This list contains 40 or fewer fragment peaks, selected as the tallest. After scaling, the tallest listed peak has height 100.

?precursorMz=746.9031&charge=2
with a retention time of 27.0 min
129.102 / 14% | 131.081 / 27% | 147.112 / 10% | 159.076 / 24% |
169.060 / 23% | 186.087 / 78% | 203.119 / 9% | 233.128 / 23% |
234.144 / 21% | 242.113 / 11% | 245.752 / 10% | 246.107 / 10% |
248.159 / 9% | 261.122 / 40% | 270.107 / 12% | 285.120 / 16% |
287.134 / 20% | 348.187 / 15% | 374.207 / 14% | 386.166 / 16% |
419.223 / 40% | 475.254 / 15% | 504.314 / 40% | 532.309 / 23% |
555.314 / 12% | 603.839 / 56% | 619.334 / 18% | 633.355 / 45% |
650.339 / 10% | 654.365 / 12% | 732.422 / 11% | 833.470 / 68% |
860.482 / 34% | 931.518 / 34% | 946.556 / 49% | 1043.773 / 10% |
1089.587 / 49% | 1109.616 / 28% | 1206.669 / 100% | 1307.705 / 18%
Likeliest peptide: GQTPYITIDKQTK
Estimated probability: 0.99
Not ruled out: n/a
Molecular formula: C66H109N17O22 | Bonds covered: 10 of 12 | Stretches of unproven order: G1-Q2, K10-Q11
Peak annotations:
129.102 / 14% y_1-H2O | 131.081 / 27% ? | 147.112 / 10% y_1 | 159.076 / 24% ? |
169.060 / 23% b_2-NH3 | 186.087 / 78% b_2 | 203.119 / 9% ? | 233.128 / 23% internal-PY-CO |
234.144 / 21% ? | 242.113 / 11% ? | 245.752 / 10% ? | 246.107 / 10% ? |
248.159 / 9% y_2 | 261.122 / 40% internal-PY | 270.107 / 12% b_3-NH3 | 285.120 / 16% ? |
287.134 / 20% b_3 | 348.187 / 15% ? | 374.207 / 14% internal-PYI | 386.166 / 16% ? |
419.223 / 40% ? | 475.254 / 15% internal-TPYI | 504.314 / 40% y_4 | 532.309 / 23% ? |
555.314 / 12% y_9++ | 603.839 / 56% y_10++ | 619.334 / 18% y_5 | 633.355 / 45% ? |
650.339 / 10% ? | 654.365 / 12% y_11++ | 732.422 / 11% y_6 | 833.470 / 68% y_7 |
860.482 / 34% ? | 931.518 / 34% ? | 946.556 / 49% y_8 | 1043.773 / 10% ? |
1089.587 / 49% ? | 1109.616 / 28% y_9 | 1206.669 / 100% y_10 | 1307.705 / 18% y_11
Probably co-isolated: SASGTGTANLTIANSK, 2+, precursor 746.88. Ions: 159.08 b_2; 234.14 y_2; 246.11 b_3; 348.19 y_3; 419.22 y_4; 532.31 y_5; 633.36 y_6; 860.48 y_8; 931.52 y_9; 1089.59 y_11

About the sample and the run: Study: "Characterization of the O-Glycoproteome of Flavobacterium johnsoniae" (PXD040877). Derived from Flavobacterium johnsoniae UW101. Conditions of this sample: strain: UW101; extract: SDS-PAGE gel bands, trypsin digest. Digested with trypsin. Data were collected on Orbitrap Fusion Lumos.